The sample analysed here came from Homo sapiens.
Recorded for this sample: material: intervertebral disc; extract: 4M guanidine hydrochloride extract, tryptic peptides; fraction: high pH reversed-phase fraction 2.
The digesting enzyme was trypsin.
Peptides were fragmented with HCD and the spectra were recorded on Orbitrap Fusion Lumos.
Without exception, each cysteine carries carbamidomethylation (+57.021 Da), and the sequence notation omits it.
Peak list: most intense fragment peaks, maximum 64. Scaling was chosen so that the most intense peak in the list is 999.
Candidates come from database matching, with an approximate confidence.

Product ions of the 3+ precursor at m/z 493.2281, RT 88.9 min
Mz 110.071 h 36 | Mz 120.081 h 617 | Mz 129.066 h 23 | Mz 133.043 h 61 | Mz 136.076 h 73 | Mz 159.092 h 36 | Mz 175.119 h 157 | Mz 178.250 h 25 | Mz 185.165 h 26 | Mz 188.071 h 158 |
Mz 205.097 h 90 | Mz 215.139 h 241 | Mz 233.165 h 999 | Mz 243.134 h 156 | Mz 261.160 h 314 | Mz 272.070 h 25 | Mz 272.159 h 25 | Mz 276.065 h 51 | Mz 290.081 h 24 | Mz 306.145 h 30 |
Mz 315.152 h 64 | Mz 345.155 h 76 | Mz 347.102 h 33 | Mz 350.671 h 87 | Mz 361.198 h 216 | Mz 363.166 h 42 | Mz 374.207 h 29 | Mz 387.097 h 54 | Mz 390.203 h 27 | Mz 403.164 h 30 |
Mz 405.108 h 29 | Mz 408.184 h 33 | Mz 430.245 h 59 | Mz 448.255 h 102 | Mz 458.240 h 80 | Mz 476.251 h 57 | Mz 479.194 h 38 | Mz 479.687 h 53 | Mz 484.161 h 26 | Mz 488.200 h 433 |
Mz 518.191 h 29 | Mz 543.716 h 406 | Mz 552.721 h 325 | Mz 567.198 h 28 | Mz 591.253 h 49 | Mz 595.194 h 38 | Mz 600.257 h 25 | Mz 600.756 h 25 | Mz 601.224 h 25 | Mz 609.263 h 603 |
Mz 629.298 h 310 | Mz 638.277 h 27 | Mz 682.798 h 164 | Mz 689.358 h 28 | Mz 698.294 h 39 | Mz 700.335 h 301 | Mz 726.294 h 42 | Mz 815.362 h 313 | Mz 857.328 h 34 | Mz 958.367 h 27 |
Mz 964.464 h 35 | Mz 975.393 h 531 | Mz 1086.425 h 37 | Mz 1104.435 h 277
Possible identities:
  LFLECDAHMWR [0.99]
Formula: C66H96N18O17S2 | Calculated mass: 1476.6642 Da | Precursor error: -1.2 ppm | Intensity explained: 85% | Source protein: Xylosyltransferase 1 (XYLT1, Q86Y38) | Residues: 467-477 | Organism: Homo sapiens | Measured neutral mass: 1476.662 Da | Order taken from the database: H8-M9
Annotated peaks:
imm. H 110.071
imm. F 120.081
imm. C(cam) 133.043
imm. W 159.092
y1 175.119
int(LE-CO) 215.139
a2 233.165
int(LE) 243.134
b2 261.160
int(EC-H2O) 272.070
int(CD) 276.065
int(EC) 290.081
y4 2+ 315.152
int(CDA) 347.102
y5 2+ 350.671
y2 361.198
int(ECD-H2O) 387.097
int(FLE) 390.203
int(LEC) 403.164
int(ECD) 405.108
y6 2+ 408.184
y7-H2O 2+ 479.194
y7-NH3 2+ 479.687
int(CDAH) 484.161
y7 2+ 488.200
int(LECD) 518.191
y8-H2O 2+ 543.716
y8 2+ 552.721
y9-H2O 2+ 600.257
y9-NH3 2+ 600.756
y9 2+ 609.263
y4 629.298
y10 2+ 682.798
y5 700.335
y6 815.362
y7-NH3 958.367
y7 975.393
y8-H2O 1086.425
y8 1104.435